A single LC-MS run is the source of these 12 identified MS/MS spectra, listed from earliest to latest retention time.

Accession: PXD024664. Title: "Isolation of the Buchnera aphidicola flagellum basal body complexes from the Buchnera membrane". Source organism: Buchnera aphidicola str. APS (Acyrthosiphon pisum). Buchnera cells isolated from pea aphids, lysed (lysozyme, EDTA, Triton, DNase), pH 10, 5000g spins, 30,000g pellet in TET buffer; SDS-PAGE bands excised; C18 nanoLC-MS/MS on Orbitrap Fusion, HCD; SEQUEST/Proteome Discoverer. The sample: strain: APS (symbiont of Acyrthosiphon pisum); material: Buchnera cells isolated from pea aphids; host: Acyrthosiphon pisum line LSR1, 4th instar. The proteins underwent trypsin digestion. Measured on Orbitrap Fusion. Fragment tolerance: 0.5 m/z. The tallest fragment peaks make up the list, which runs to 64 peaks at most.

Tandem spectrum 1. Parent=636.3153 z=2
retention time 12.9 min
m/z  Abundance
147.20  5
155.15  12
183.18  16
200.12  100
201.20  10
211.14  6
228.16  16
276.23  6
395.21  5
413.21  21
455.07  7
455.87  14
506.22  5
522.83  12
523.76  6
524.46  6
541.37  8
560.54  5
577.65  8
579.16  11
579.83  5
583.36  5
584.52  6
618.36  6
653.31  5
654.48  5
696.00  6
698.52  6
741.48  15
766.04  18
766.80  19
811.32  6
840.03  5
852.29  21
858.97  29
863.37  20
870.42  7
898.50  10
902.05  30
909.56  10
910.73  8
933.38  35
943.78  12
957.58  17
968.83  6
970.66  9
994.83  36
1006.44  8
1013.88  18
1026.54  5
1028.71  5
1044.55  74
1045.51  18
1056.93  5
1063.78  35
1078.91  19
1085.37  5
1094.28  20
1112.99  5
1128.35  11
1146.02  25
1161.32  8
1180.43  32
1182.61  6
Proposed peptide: NISSESIQHEK (99%)
Calculated monoisotopic mass: 1270.6153 Da
Intensity explained: 35%
From protein: Glucose-6-phosphate 1-dehydrogenase (zwf, P57405)
Peaks accounted for: 147.20 is y1, 200.12 is a2, 211.14 is b2-NH3, 228.16 is b2, 276.23 is y2, 395.21 is y3-H2O, 413.21 is y3, 522.83 is y9++, 541.37 is y4, 618.36 is b6, 654.48 is y5, 741.48 is y6, 870.42 is y7, 957.58 is y8, 1026.54 is y9-H2O, 1044.55 is y9, 1045.51 is y9 isotope

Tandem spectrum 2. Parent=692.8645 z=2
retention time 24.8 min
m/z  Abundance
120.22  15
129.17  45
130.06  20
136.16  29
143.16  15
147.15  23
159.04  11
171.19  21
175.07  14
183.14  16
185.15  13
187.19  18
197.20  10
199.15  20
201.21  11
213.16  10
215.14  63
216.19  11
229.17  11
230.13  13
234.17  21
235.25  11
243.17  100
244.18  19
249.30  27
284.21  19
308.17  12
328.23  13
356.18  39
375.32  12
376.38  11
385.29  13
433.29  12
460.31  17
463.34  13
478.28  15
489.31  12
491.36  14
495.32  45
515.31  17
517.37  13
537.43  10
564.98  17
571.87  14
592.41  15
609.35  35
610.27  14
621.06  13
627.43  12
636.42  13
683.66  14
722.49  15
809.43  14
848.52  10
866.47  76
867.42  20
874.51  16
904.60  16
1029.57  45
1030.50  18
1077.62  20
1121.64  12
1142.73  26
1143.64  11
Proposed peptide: LELYGSINPNHK (99%)
Calculated monoisotopic mass: 1383.7147 Da
Intensity explained: 56%
From protein: Porin-like protein BU359 (BU359, P57440)
Peaks accounted for: 129.17 is y1-H2O, 136.16 is immonium Y, 147.15 is y1, 215.14 is a2, 243.17 is b2, 284.21 is y2, 328.23 is a3, 356.18 is b3, 478.28 is y4-NH3, 491.36 is a4, 495.32 is y4, 515.31 is y9++, 571.87 is y10++, 609.35 is y5, 610.27 is y5 isotope, 636.42 is y11++, 722.49 is y6, 809.43 is y7, 866.47 is y8, 867.42 is y8 isotope, 1029.57 is y9, 1030.50 is y9 isotope, 1142.73 is y10, 1143.64 is y10 isotope

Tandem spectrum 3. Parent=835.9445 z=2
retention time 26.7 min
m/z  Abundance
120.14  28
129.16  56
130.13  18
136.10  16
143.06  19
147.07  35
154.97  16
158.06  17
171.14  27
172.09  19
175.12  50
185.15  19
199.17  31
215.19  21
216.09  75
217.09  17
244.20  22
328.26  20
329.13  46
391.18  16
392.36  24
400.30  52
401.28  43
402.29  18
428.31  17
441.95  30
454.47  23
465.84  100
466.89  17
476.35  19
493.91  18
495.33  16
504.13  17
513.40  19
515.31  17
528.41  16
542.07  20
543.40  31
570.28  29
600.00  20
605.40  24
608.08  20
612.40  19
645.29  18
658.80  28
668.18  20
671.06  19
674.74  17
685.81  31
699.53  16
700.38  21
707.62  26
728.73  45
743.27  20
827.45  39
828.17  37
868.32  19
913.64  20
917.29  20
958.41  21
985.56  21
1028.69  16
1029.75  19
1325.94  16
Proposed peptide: SQLIALDERENNLR (99%)
Calculated monoisotopic mass: 1669.8747 Da
Intensity explained: 25%
From protein: 3-dehydroquinate synthase (aroB, P57604)
Peaks accounted for: 158.06 is y1-NH3, 175.12 is y1, 199.17 is b2-NH3, 216.09 is b2, 329.13 is b3, 465.84 is y7++, 495.33 is b5-H2O, 513.40 is b5, 645.29 is y5, 728.73 is y12++

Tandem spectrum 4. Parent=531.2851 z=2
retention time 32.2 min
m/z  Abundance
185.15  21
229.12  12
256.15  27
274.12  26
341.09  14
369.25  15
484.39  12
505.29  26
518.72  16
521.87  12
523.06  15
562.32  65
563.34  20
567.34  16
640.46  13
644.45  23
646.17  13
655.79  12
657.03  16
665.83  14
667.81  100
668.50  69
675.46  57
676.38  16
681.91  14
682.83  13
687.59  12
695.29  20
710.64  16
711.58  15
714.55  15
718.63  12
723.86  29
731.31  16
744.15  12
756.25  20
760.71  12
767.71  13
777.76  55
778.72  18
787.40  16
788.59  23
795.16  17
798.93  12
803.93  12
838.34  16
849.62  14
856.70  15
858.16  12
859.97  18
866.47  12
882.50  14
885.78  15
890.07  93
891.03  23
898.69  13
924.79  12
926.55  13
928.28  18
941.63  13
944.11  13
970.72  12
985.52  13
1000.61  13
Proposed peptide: DGTLLGPNFK (90%)
Calculated monoisotopic mass: 1060.5553 Da
Intensity explained: 20%
From protein: 1-(5-phosphoribosyl)-5-[(5-phosphoribosylamino)methylideneamino] imidazole-4-carboxamide isomerase (hisA, P57205)
Peaks accounted for: 256.15 is b3-H2O, 274.12 is b3, 369.25 is b4-H2O, 505.29 is y4, 562.32 is y5, 563.34 is y5 isotope, 675.46 is y6, 676.38 is y6 isotope, 788.59 is y7

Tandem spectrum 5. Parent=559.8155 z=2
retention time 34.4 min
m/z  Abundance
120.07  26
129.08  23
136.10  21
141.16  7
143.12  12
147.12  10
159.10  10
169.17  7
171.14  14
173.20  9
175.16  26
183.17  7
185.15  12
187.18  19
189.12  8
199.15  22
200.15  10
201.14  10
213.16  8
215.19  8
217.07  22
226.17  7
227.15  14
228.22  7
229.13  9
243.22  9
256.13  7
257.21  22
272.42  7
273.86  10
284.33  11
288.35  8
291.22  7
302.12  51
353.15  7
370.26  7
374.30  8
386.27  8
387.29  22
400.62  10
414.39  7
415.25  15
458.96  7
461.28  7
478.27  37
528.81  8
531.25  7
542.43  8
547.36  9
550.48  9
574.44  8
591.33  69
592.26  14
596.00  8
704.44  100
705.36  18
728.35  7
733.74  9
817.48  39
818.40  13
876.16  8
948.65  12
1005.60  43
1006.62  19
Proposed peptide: IGMIIISTDR (99%)
Calculated monoisotopic mass: 1117.6165 Da
Intensity explained: 53%
From protein: ATP synthase gamma chain (atpG, P57123)
Peaks accounted for: 143.12 is a2, 171.14 is b2, 175.16 is y1, 302.12 is b3, 374.30 is y3-NH3, 387.29 is a4, 415.25 is b4, 461.28 is y4-NH3, 478.27 is y4, 574.44 is y5-NH3, 591.33 is y5, 592.26 is y5 isotope, 704.44 is y6, 705.36 is y6 isotope, 728.35 is b7, 817.48 is y7, 818.40 is y7 isotope, 948.65 is y8, 1005.60 is y9, 1006.62 is y9 isotope

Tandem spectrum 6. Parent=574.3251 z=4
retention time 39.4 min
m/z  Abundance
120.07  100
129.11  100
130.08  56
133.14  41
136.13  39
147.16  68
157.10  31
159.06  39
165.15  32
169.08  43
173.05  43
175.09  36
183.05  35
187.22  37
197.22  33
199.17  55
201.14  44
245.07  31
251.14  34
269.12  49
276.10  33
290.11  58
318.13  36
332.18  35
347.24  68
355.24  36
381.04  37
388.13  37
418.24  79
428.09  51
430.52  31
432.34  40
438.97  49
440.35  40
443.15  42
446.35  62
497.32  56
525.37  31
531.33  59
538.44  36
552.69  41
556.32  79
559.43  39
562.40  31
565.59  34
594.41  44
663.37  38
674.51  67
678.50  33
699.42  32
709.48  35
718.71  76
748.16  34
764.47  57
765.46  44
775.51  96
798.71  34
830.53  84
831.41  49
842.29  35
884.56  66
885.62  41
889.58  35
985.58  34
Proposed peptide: KILIGSSC[Carbamidomethyl]SLLHTPIDLVAEK (99%)
Calculated monoisotopic mass: 2293.2716 Da
Intensity explained: 26%
From protein: 5-methyltetrahydropteroyltriglutamate--homocysteine methyltransferase (metE, P57142)
Peaks accounted for: 129.11 is y1-H2O, 147.16 is y1, 276.10 is y2, 347.24 is y3, 355.24 is b3, 446.35 is y4, 525.37 is b5, 559.43 is y5, 674.51 is y6, 699.42 is b7, 718.71 is y13++, 798.71 is y14++, 842.29 is y15++, 884.56 is y8, 985.58 is y9

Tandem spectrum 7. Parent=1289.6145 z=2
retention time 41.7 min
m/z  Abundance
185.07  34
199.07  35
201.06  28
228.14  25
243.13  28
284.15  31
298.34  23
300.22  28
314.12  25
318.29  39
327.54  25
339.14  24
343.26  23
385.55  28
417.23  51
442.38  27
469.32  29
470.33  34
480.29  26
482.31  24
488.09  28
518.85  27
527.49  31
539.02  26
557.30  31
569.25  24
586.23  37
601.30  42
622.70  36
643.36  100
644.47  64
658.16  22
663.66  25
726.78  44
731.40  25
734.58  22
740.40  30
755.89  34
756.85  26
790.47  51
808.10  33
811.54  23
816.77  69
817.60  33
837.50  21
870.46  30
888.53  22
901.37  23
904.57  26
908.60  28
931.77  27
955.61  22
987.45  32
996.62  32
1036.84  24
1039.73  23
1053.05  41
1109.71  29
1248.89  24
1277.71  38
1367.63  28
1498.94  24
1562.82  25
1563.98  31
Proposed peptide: TTDVTGSIELPEGIEM[Oxidation]VM[Oxidation]PGDNIK (90%)
Calculated monoisotopic mass: 2577.2190 Da
Intensity explained: 19%
From protein: Elongation factor Tu (tuf, O31297)
Peaks accounted for: 185.07 is b2-H2O, 243.13 is y2-NH3, 300.22 is b3-H2O, 318.29 is b3, 417.23 is b4, 557.30 is b6-H2O, 643.36 is y6, 790.47 is y7, 904.57 is b9

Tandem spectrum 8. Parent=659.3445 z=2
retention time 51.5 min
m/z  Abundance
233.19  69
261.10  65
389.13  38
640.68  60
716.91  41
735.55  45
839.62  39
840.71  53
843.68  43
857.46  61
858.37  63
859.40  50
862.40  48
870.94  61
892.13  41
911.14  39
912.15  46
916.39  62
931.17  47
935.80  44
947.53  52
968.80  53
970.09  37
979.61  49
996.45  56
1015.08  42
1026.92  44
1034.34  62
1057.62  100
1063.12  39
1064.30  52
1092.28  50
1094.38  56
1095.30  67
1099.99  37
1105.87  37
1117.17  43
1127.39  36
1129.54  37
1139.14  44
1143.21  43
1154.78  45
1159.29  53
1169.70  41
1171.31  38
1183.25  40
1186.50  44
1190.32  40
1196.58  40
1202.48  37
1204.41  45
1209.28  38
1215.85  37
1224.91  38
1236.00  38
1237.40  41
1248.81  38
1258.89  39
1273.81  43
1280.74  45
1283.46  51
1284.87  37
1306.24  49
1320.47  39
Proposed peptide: IFSLSVFDSFR (95%)
Calculated monoisotopic mass: 1316.6765 Da
Intensity explained: 13%
From protein: Anthranilate synthase component 1 (trpE, Q44695)
Peaks accounted for: 233.19 is a2, 261.10 is b2, 857.46 is y7, 996.45 is b9, 1057.62 is y9, 1204.41 is y10

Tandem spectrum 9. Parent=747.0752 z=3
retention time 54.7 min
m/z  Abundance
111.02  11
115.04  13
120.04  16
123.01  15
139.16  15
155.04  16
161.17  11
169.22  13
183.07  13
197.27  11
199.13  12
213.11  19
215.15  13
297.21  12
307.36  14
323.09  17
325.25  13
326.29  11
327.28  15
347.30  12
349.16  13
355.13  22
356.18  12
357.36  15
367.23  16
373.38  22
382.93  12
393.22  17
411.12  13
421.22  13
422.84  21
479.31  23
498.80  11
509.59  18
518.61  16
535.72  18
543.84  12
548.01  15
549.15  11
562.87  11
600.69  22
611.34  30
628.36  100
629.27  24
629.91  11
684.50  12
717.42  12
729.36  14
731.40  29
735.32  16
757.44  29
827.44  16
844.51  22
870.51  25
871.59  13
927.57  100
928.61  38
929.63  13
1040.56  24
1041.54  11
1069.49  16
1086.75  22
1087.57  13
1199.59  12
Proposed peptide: LFNQNNIIEIIGLEPNLER (90%)
Calculated monoisotopic mass: 2238.2008 Da
Intensity explained: 46%
From protein: Flagellar biosynthesis protein FlhA (flhA, P57335)
Peaks accounted for: 120.04 is immonium F, 347.30 is a3, 543.84 is b9++, 600.69 is b10++, 611.34 is y5-NH3, 628.36 is y5, 629.27 is y5 isotope, 731.40 is b6, 757.44 is y6, 827.44 is b7-NH3, 844.51 is b7, 870.51 is y7, 871.59 is y7 isotope, 927.57 is y8, 928.61 is y8 isotope, 1040.56 is y9, 1041.54 is y9 isotope, 1086.75 is b9, 1087.57 is b9 isotope

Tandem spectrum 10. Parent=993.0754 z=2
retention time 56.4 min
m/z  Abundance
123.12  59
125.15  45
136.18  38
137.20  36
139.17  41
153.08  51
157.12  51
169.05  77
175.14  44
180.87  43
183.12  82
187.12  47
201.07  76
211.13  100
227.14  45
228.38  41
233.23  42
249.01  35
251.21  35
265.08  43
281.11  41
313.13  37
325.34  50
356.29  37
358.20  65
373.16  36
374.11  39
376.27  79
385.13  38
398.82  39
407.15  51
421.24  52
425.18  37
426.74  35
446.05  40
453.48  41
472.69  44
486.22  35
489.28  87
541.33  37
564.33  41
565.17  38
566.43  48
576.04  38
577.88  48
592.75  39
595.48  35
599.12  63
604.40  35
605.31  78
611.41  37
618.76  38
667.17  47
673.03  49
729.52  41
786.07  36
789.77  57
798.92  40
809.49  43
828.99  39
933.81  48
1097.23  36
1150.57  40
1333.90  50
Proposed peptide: LNTPLINQIQTFLIQTK (90%)
Calculated monoisotopic mass: 1984.1357 Da
Intensity explained: 12%
From protein: Proline--tRNA ligase (proS, P57333)
Peaks accounted for: 211.13 is b2-NH3, 376.27 is y3, 489.28 is y4, 828.99 is y14++, 1333.90 is y11

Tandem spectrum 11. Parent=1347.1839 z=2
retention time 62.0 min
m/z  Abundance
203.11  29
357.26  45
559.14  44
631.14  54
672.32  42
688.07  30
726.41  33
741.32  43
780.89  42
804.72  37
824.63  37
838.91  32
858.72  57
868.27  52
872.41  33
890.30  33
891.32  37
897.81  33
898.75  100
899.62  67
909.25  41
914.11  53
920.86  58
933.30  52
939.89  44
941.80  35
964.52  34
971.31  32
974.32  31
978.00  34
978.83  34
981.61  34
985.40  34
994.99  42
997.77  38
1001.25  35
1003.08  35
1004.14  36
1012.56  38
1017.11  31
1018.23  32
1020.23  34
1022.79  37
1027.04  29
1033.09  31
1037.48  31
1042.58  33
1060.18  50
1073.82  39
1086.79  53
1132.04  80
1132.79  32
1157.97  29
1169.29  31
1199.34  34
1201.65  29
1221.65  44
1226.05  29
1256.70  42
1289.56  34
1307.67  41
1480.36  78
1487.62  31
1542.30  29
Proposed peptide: AMLQDISILTGGSVISEELAM[Oxidation]ELEK (90%)
Calculated monoisotopic mass: 2692.3551 Da
Intensity explained: 12%
From protein: Chaperonin GroEL (groEL, P25750)
Peaks accounted for: 203.11 is b2, 559.14 is b5, 672.32 is b6, 741.32 is b7-H2O, 804.72 is y15++, 872.41 is b8, 985.40 is b9, 1307.67 is y11

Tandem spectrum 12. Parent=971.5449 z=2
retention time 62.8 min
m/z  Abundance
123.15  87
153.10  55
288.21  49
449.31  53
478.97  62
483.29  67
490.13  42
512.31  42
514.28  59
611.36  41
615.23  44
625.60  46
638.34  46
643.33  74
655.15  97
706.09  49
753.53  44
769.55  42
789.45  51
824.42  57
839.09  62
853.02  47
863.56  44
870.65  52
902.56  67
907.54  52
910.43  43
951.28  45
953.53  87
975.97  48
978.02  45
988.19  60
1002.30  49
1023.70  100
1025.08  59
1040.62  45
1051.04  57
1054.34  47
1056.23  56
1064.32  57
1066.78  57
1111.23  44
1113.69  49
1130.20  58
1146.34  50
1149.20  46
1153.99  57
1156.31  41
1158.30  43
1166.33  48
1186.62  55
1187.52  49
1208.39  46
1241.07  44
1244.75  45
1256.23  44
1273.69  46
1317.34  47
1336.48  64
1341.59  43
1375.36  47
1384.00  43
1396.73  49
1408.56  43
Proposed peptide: TGEIEILANVLNILNTSK (90%)
Calculated monoisotopic mass: 1941.0783 Da
Intensity explained: 14%
From protein: Aspartate--tRNA ligase (aspS, P57401)
Peaks accounted for: 288.21 is b3, 449.31 is y4, 512.31 is b5-H2O, 643.33 is b6, 789.45 is y7, 902.56 is y8, 1040.62 is b10, 1186.62 is y11, 1187.52 is y11 isotope